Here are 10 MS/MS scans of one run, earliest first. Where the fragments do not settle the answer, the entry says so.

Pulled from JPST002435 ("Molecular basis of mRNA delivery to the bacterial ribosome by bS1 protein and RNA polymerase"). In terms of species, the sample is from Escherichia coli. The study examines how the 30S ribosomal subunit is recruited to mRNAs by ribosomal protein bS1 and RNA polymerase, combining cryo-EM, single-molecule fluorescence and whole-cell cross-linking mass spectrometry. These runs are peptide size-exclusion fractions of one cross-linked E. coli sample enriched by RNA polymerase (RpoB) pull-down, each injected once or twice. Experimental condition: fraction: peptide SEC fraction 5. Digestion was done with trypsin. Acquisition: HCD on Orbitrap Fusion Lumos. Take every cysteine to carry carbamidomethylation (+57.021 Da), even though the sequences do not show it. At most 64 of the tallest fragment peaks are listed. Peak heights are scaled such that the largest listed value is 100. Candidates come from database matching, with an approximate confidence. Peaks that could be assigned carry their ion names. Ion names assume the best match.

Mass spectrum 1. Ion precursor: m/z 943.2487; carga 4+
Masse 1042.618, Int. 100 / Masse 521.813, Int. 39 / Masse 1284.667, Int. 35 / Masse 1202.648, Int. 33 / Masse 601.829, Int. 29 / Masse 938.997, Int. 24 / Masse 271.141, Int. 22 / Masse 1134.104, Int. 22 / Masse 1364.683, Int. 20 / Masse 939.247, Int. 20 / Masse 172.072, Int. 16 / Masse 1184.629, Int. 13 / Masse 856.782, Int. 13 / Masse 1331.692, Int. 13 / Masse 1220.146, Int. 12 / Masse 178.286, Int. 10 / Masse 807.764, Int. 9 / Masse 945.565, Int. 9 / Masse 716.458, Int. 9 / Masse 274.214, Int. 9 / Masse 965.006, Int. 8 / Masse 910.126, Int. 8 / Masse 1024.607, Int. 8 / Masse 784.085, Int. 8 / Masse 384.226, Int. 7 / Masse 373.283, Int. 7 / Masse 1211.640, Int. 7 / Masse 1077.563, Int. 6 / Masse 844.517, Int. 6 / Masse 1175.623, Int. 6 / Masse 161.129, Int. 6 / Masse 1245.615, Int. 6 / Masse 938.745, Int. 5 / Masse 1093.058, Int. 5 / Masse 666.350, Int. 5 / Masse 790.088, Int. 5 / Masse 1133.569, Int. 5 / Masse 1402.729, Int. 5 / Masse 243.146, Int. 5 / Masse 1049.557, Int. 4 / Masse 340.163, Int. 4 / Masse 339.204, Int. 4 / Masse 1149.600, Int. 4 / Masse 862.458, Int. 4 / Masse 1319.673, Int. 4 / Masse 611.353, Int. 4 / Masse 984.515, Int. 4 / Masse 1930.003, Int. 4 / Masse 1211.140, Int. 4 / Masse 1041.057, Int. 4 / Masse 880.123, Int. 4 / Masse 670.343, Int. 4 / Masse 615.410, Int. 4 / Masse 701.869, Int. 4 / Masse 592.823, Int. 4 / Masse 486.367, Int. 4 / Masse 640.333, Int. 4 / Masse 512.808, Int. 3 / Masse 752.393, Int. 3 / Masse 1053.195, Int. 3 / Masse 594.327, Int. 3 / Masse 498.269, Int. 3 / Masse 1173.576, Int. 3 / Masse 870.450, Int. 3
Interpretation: no reliable match

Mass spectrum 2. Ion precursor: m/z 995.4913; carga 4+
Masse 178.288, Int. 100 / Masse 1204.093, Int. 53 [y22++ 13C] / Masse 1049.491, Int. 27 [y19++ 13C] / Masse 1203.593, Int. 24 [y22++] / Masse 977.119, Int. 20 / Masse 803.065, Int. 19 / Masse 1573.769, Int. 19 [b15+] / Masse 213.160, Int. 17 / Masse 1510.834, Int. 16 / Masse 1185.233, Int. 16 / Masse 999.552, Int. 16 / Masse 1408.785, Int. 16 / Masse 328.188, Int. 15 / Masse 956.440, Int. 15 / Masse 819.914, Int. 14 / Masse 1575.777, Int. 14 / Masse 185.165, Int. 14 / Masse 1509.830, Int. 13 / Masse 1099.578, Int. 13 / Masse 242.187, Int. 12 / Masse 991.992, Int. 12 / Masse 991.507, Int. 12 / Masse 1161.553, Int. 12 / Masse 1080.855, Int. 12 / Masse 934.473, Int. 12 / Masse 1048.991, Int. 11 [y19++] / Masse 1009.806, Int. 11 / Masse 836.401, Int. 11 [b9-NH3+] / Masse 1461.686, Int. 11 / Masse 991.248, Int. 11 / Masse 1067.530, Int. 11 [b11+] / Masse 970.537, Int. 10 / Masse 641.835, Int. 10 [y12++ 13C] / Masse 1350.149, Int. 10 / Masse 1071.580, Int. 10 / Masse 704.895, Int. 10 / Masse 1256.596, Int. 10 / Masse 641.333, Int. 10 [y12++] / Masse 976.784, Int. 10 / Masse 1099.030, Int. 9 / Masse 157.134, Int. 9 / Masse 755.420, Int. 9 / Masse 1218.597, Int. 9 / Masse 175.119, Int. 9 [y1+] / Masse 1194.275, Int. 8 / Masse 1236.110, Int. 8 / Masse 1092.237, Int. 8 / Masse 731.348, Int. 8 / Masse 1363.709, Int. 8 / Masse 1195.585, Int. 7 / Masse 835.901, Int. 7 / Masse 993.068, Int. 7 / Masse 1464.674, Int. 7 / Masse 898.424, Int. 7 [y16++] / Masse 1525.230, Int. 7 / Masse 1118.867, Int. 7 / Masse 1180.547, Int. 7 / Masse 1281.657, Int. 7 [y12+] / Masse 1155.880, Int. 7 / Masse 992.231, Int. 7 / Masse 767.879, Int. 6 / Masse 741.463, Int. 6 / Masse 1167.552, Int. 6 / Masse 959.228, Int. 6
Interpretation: AAQGAFHGIVDYTELPLVSVDFN[+0.9840]HDPHSAIVDGTQTR (50%)

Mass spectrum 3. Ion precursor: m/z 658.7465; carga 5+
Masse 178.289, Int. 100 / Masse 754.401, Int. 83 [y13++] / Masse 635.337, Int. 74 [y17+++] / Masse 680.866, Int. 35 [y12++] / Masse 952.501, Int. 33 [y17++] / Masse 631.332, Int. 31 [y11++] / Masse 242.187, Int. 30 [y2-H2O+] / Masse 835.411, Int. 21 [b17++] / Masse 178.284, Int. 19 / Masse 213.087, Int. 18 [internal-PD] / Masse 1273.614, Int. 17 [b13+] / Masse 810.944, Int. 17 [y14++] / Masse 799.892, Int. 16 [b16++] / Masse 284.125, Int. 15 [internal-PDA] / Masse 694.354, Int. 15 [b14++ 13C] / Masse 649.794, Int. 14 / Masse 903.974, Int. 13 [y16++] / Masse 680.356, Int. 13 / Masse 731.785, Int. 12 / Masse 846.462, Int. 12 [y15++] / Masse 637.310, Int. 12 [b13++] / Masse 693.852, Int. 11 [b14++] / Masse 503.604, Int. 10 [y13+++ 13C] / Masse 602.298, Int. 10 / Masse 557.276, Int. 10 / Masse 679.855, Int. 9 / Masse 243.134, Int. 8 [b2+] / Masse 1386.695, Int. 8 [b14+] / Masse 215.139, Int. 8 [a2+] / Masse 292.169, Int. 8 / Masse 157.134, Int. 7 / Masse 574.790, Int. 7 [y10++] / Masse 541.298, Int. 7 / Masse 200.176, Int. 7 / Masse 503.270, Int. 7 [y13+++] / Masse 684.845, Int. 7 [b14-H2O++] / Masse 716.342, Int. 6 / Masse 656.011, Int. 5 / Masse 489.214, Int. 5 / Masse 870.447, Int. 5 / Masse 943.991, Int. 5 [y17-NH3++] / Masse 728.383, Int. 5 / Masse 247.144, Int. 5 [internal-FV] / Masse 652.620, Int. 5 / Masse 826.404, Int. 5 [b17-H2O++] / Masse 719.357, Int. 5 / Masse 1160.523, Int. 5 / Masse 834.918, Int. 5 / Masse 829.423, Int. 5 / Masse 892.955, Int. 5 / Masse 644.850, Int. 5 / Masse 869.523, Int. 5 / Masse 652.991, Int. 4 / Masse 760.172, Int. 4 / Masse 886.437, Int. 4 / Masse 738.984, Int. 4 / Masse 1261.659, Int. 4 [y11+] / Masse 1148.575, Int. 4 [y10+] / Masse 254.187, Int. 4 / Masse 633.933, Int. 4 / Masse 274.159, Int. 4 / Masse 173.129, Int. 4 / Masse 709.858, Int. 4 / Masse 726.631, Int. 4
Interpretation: LEN[+0.9840]SLGGIKDMGGLPDALFVIDADHEHIAIK (75%)

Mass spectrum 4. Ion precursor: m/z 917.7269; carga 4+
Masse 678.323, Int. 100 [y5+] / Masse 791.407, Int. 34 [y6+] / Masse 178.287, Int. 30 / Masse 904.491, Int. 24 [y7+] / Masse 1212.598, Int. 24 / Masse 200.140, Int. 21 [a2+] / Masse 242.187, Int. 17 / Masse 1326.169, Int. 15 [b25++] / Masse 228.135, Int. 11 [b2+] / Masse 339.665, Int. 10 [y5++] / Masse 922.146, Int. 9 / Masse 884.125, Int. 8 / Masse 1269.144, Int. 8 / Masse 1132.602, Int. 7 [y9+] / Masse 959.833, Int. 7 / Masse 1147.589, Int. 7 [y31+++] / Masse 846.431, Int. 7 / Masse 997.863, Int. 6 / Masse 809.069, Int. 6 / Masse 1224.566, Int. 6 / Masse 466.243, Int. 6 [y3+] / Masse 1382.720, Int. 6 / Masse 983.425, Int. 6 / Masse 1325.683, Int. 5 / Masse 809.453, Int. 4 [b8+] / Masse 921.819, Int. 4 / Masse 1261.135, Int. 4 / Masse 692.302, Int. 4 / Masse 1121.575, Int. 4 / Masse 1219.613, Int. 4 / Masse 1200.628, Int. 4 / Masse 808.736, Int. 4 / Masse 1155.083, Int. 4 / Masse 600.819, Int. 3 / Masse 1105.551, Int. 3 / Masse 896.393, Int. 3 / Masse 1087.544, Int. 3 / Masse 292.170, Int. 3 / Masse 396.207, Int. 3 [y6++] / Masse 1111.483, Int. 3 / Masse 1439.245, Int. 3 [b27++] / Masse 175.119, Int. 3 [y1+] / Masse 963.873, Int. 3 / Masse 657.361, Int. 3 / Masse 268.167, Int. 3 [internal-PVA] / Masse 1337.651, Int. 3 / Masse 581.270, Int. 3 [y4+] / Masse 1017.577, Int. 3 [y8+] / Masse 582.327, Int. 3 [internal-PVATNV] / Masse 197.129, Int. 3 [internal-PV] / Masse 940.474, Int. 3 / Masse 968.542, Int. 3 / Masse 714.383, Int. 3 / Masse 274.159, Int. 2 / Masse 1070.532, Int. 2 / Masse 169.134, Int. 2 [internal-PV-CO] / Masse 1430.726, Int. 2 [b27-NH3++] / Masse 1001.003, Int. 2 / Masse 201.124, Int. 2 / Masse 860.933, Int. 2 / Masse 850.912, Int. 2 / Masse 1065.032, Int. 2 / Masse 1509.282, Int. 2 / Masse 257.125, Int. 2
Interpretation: NIPVATNVATADFIIQSPHFNDAVDILIPDYQR (90%)
Residues the ladder does not order: N1-I2, P3-V8, A9-V24, Y31-Q32

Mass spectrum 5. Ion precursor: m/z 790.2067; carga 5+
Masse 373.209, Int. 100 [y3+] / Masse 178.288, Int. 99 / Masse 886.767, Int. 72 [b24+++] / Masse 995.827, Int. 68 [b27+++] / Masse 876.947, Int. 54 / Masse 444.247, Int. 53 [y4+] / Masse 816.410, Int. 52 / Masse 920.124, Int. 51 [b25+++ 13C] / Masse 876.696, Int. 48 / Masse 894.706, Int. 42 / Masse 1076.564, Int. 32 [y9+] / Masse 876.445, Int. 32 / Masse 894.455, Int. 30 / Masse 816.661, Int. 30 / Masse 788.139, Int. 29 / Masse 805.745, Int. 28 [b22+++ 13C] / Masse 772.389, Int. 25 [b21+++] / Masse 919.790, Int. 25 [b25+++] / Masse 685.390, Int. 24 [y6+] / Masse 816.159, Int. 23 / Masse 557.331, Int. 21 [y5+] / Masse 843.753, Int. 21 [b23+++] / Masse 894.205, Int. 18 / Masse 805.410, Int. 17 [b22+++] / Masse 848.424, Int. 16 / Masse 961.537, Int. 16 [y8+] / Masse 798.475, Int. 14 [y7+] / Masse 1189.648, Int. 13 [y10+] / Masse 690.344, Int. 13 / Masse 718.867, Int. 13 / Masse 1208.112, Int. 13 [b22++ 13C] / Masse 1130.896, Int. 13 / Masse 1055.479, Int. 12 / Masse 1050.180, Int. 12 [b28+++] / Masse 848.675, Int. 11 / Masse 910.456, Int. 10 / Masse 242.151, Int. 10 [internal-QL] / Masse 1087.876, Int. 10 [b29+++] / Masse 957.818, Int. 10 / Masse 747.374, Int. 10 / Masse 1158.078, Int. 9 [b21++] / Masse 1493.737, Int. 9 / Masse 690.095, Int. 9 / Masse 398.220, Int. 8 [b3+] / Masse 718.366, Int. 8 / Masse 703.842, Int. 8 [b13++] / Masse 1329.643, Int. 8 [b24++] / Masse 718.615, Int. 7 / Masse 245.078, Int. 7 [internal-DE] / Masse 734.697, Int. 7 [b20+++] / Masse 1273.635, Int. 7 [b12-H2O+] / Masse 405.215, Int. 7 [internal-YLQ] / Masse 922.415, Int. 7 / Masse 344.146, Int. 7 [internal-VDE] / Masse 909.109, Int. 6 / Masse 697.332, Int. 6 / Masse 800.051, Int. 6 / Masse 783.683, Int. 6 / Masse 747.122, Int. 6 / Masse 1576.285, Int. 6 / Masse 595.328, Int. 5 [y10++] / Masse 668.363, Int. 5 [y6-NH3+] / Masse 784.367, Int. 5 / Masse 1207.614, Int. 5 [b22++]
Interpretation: FLHEASEIVHAGDPDREGQLLVDEVLDYLQLAPEK picked at isotope +1 (90%)
Residues the ladder does not order: F1-H3, E4-D13, P14-L20, P33-K35

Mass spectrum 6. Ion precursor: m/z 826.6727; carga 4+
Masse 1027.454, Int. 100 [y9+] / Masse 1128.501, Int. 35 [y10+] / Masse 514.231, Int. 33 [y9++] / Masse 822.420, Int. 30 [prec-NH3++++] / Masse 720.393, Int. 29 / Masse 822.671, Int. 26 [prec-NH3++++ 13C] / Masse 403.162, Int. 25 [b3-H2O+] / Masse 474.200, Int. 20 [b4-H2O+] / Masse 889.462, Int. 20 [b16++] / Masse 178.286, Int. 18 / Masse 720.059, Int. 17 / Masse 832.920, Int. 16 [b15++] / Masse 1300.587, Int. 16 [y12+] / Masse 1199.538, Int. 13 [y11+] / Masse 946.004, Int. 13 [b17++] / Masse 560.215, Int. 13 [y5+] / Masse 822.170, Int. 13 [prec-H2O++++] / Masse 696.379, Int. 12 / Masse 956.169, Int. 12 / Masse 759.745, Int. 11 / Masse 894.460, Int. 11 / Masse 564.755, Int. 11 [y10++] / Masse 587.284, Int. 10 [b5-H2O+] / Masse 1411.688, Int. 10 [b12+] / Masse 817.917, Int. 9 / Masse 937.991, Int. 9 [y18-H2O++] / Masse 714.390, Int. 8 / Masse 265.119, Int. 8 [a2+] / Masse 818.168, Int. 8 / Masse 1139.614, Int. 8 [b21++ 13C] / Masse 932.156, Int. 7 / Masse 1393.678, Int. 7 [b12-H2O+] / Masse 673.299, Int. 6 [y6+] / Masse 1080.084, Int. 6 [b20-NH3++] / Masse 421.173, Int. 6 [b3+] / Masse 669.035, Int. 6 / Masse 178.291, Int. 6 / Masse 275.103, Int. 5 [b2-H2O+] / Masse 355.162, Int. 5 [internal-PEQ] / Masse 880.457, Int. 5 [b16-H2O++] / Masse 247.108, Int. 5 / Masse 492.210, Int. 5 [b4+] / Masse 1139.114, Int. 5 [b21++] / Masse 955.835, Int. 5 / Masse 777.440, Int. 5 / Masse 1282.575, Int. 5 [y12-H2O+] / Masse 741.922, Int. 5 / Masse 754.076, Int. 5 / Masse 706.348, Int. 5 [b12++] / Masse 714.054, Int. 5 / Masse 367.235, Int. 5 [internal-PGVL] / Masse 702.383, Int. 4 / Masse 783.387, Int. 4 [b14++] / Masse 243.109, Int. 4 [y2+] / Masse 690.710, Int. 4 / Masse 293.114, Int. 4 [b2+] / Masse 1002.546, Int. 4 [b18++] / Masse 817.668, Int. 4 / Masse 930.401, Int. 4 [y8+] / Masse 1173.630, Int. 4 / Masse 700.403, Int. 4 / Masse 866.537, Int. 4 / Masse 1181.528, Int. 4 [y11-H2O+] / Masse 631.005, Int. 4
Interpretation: EYQAIEQLAEHVPGVLLLTATPEQLGMESH (99%)
Residues the ladder does not order: E1-Y2, I5-V12, P13-G14, E23-Q24, G26-E28, S29-H30

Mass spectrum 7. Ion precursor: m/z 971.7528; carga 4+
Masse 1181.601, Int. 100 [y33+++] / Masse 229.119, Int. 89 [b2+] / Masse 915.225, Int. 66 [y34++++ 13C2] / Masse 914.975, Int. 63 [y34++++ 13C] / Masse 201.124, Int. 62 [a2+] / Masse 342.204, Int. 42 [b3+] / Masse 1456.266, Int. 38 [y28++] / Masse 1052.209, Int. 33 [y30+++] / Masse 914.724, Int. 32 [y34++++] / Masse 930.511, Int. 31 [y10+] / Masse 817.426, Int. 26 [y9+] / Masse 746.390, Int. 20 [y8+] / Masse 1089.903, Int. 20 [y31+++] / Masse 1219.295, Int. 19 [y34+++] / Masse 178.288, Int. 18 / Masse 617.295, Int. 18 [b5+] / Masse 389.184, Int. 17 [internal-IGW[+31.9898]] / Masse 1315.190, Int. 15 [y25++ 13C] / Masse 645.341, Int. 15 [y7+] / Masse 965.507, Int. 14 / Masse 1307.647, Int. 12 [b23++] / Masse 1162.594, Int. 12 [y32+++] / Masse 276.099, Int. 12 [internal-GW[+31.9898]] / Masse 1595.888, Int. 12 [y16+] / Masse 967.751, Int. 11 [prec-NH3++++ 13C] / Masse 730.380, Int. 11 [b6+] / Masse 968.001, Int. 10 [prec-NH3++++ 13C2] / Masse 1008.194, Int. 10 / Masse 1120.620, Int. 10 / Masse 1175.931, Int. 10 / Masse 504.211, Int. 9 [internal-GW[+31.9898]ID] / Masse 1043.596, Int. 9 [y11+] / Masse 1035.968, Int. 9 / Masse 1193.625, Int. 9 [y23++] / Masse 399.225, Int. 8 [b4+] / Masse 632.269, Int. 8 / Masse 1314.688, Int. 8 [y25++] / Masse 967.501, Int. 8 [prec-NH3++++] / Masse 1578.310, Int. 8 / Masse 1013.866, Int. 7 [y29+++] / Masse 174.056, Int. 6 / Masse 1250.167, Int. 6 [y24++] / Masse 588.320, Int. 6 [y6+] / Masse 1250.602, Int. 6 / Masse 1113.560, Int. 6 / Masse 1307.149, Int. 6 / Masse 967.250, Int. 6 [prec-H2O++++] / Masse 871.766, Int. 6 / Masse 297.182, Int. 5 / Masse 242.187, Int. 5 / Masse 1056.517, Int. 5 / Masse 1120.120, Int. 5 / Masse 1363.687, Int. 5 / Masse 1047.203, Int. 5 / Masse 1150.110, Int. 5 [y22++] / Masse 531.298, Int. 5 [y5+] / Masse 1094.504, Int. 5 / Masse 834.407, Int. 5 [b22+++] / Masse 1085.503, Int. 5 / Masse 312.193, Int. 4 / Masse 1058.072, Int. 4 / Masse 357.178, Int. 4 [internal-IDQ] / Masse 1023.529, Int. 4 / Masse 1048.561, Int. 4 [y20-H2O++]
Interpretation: DLIGW[+31.9898]IDQPSVELSNALMHHPDINLILATGGPGMVK (90%)
Residues the ladder does not order: D1-L2, P9-V11, N15-H20, P21-D22, N24-L25, P32-K36

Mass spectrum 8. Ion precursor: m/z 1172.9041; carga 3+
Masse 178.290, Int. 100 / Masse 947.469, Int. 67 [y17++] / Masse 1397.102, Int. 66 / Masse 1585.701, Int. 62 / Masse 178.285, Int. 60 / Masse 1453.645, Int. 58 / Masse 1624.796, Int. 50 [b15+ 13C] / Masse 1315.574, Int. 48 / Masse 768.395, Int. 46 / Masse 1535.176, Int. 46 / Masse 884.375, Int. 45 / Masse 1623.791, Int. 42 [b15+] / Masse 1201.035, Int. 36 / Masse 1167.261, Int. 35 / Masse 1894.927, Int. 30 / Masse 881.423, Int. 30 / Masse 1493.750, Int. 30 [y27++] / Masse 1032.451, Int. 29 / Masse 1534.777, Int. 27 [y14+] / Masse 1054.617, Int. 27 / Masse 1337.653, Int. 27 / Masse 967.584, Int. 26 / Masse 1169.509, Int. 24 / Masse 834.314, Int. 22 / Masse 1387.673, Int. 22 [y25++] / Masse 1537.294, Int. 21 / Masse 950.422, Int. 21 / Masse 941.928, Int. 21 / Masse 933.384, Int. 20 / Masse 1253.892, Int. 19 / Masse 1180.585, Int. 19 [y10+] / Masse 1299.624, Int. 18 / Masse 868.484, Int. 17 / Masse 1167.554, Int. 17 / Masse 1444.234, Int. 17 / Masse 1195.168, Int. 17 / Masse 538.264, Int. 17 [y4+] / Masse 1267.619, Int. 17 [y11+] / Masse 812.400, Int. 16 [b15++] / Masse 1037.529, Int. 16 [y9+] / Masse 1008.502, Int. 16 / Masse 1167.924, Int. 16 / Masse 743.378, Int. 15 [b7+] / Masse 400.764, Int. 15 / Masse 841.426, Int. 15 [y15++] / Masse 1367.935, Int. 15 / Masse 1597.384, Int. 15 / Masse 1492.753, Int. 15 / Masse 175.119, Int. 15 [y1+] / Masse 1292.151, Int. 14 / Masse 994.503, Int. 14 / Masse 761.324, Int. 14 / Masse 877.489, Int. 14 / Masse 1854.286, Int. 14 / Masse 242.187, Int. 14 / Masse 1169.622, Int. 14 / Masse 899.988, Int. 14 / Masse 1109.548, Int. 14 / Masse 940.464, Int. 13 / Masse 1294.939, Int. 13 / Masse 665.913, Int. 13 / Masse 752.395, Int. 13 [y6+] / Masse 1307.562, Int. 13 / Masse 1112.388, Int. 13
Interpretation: GDNMIVLTPSDHMLVPDFPGLSE[+14.0157]DGITITFDR (40%)

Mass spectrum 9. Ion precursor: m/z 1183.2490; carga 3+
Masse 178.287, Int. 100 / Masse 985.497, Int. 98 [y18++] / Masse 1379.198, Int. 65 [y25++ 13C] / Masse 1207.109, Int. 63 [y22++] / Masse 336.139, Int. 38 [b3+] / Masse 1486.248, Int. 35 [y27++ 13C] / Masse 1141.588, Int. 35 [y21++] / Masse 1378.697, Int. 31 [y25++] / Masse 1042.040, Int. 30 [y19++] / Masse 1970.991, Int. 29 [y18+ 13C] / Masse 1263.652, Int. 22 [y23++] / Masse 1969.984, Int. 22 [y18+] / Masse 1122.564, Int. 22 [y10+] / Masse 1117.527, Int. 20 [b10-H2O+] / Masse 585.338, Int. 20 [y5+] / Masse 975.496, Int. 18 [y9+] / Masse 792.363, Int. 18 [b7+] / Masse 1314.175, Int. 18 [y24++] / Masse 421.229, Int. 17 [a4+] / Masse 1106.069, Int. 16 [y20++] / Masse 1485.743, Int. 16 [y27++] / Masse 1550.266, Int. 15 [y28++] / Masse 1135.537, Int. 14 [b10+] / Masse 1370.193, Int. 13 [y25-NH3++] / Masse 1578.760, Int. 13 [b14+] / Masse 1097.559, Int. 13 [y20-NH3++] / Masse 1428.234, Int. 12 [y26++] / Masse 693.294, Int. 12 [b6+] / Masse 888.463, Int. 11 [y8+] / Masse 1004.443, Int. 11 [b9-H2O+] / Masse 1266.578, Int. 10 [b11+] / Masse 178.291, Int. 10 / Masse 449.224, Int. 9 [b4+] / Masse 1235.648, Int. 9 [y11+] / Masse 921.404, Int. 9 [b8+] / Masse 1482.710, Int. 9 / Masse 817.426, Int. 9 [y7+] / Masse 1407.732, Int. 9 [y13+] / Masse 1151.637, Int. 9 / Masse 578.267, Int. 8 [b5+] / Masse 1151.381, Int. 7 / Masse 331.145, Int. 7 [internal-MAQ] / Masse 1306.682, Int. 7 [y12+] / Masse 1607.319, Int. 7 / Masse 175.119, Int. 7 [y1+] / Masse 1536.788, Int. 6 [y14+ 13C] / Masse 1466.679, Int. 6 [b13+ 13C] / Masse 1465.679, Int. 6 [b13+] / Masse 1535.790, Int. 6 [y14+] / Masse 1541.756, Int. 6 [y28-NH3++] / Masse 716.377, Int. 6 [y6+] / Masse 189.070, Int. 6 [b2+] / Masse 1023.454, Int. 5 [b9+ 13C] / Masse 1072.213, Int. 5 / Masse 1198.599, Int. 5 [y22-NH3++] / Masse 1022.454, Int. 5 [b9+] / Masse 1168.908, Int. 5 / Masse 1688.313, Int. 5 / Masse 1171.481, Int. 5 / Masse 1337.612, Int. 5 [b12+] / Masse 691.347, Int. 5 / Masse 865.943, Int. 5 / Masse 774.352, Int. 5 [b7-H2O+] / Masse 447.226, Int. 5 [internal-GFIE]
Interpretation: MGFIEDVETIMAQIPE[+14.0157]GHQTALFSATMPEAIR (85%)
Residues the ladder does not order: M1-G2, P15-H18, P28-I31

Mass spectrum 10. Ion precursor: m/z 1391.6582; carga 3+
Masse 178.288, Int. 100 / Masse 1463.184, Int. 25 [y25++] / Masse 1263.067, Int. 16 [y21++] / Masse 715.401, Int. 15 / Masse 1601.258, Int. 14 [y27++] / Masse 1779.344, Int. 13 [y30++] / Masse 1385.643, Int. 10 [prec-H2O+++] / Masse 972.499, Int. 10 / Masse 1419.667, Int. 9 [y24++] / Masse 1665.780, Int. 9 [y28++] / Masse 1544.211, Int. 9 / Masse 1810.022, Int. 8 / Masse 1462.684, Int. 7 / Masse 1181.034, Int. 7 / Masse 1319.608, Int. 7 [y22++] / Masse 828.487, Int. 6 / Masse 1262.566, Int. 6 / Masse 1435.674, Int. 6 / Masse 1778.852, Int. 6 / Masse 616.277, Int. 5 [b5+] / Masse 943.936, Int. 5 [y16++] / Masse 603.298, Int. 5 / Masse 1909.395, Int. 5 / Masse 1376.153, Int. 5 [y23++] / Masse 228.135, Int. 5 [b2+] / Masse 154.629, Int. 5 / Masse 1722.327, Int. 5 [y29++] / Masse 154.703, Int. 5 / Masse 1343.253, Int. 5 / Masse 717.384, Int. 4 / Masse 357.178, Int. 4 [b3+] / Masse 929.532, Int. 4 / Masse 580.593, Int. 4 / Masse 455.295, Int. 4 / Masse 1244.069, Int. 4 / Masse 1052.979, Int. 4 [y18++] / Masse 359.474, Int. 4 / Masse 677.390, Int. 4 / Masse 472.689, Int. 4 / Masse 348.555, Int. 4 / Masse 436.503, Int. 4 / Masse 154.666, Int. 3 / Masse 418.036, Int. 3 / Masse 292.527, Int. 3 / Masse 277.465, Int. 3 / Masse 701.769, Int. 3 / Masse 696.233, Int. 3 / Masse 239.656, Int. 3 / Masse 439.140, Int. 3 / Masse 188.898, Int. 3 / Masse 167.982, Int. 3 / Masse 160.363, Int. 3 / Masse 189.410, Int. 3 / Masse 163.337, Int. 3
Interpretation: LNEQMNLELYSSLLYQQ[+0.9840]MSAWCSYHTFEGAAAFLR (45%); LNEQMNLELYSSLLYQ[+0.9840]QMSAWCSYHTFEGAAAFLR (40%)
The site of the modification is ambiguous.